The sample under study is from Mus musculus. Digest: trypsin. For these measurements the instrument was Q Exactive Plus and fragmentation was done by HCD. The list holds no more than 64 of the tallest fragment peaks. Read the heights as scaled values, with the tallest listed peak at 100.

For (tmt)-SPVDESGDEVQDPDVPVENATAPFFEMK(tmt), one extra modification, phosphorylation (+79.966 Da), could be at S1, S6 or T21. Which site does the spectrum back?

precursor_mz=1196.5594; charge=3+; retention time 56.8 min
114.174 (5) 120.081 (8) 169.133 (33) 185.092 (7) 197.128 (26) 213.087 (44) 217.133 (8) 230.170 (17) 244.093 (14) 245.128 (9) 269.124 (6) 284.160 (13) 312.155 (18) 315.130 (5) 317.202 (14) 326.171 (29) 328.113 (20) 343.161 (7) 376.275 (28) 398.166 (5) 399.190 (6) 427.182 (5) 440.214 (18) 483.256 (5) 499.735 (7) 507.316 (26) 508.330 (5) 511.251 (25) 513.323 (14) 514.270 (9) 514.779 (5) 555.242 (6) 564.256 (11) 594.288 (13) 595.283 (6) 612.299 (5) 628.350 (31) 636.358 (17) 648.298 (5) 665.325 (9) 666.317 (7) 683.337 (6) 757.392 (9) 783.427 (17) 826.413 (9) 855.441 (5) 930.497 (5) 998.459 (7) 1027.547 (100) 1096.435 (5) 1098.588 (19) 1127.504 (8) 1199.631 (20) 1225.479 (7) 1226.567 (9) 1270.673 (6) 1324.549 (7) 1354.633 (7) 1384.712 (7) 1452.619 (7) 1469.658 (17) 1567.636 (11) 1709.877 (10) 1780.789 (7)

The evidence from b1+ at 317.202, b3+ at 513.323 and b4+ at 628.350 fits S6 and not S1. Take y8+ at 1199.631, b12+ at 1567.636 and y13+ at 1709.877: this evidence fits S6 and not T21. The modification is placed on S6, which gives (tmt)-SPVDES(ph)GDEVQDPDVPVENATAPFFEMK(tmt).

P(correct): 99%
What each peak is:
* 120.081 = imm. F
* 169.133 = int(PV-CO)
* 185.092 = int(DP-CO)
* 197.128 = int(PV)
* 213.087 = int(DP)
* 217.133 = int(PF-CO)
* 230.170 = tag ion
* 244.093 = int(QD)
* 245.128 = int(PF)
* 312.155 = int(PVD)
* 315.130 = int(ENA)
* 317.202 = b1+
* 326.171 = int(PVE)
* 328.113 = int(DPD)
* 343.161 = int(VQD)
* 376.275 = y1+
* 427.182 = int(DPDV)
* 440.214 = int(VQDP)
* 507.316 = y2+
* 511.251 = int(PVENA)
* 513.323 = b3+
* 612.299 = int(PVENAT)
* 628.350 = b4+
* 636.358 = y3+
* 757.392 = b5+
* 783.427 = y4+
* 826.413 = b6-H3PO4+
* 855.441 = y13++
* 930.497 = y5+
* 998.459 = b8-H3PO4+
* 1027.547 = y6+
* 1096.435 = b8+
* 1098.588 = y7+
* 1127.504 = b9-H3PO4+
* 1199.631 = y8+
* 1225.479 = b9+
* 1226.567 = b10-H3PO4+
* 1270.673 = y9+
* 1324.549 = b10+
* 1354.633 = b11-H3PO4+
* 1384.712 = y10+
* 1452.619 = b11+
* 1469.658 = b12-H3PO4+
* 1567.636 = b12+
* 1709.877 = y13+